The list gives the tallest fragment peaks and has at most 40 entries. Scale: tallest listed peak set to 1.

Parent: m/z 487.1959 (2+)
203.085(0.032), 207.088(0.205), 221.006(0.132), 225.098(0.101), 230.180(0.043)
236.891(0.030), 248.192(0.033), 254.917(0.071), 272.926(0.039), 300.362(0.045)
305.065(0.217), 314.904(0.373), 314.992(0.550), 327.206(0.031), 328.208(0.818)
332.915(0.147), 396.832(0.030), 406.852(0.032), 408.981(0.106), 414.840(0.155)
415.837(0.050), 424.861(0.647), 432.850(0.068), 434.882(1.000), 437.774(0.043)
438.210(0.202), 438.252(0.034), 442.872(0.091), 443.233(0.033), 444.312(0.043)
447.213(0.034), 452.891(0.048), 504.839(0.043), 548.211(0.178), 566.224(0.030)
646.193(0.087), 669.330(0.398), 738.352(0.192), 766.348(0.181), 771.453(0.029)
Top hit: HS[Phospho]PEDFR[Label:13C(6)]
How sure: 98%
Modifications: phosphorylation on S2 and a heavy SILAC label on R7 | Theoretical neutral mass: 972.3798 Da | Intensity explained: 35% | Bond coverage: 3 of 6 | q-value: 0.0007 | Observed mass: 972.377 Da
Explained peaks:
203.085(0.032) <n/a>, 207.088(0.205) <b2-H3PO4>, 221.006(0.132) <n/a>, 225.098(0.101) <n/a>, 230.180(0.043) <n/a>
236.891(0.030) <n/a>, 248.192(0.033) <n/a>, 254.917(0.071) <n/a>, 272.926(0.039) <n/a>, 300.362(0.045) <n/a>
305.065(0.217) <b2>, 314.904(0.373) <n/a>, 314.992(0.550) <n/a>, 327.206(0.031) <n/a>, 328.208(0.818) <y2>
332.915(0.147) <n/a>, 396.832(0.030) <n/a>, 406.852(0.032) <n/a>, 408.981(0.106) <n/a>, 414.840(0.155) <n/a>
415.837(0.050) <n/a>, 424.861(0.647) <n/a>, 432.850(0.068) <n/a>, 434.882(1.000) <n/a>, 437.774(0.043) <n/a>
438.210(0.202) <prec-H3PO4 2+>, 438.252(0.034) <n/a>, 442.872(0.091) <n/a>, 443.233(0.033) <y3>, 444.312(0.043) <n/a>
447.213(0.034) <n/a>, 452.891(0.048) <n/a>, 504.839(0.043) <n/a>, 548.211(0.178) <b5-H3PO4>, 566.224(0.030) <n/a>
646.193(0.087) <b5>, 669.330(0.398) <y5>, 738.352(0.192) <y6-H3PO4>, 766.348(0.181) <n/a>, 771.453(0.029) <n/a>

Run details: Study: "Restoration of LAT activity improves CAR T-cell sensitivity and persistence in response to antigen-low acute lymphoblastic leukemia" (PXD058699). Sampled organism(s): Homo sapiens. The study asks why CD22BBz CAR T-cells respond poorly to antigen-low leukemia, using SILAC phosphoproteomics. CD22BBz CAR Jurkat cells were co-incubated for 15 minutes with NALM6 cells expressing wild-type or low CD22. Heavy and light CAR-Jurkat cells were mixed per replicate, with label-flip in two of four replicates. Experimental condition: strain: Jurkat (CD22BBz CAR clone) co-incubated with NALM6; material: cells; time: 15 min co-incubation; extract: phosphopeptides (TiO2 and Fe-NTA enrichment); fraction: high pH fraction 6. Cleaved with trypsin. Spectra from Q Exactive HF-X, fragmentation method HCD.